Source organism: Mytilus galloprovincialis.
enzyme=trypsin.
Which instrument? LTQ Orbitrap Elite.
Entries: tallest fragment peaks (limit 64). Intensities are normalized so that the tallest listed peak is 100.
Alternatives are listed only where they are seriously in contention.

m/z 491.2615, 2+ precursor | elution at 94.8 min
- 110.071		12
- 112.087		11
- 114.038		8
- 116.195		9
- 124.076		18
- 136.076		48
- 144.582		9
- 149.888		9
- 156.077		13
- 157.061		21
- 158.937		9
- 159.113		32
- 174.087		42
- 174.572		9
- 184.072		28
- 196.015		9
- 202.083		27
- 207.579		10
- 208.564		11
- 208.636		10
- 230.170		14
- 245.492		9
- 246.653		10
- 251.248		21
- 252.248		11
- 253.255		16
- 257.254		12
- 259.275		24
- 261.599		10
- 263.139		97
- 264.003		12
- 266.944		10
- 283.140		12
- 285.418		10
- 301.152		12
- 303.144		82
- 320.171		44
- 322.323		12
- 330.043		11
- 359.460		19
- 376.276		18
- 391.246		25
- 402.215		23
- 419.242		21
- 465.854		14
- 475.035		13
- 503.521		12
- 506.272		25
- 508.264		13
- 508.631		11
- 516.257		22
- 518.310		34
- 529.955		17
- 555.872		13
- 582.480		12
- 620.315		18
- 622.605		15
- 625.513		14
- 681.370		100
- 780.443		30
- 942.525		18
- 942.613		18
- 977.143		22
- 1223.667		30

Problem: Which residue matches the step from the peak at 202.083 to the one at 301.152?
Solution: Delta = 99.069; match: valine (V) (residue mass 99.068).

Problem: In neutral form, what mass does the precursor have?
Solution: First m/z − 1.00728, then × 2: 980.508 Da.

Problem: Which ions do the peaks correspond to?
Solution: y2 = 263.14, y4 = 518.31, y5 = 681.37, y6 = 780.44, b2 = 202.08, b3 = 301.15, b5 = 620.32, b2-18 = 184.07, b3-18 = 283.14, a2 = 174.09, int(VYR) = 419.24, int(SVYR) = 506.27, imm. R-17 = 112.09, imm. Y = 136.08

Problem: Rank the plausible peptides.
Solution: NSVYRVPF
Match probability: 98%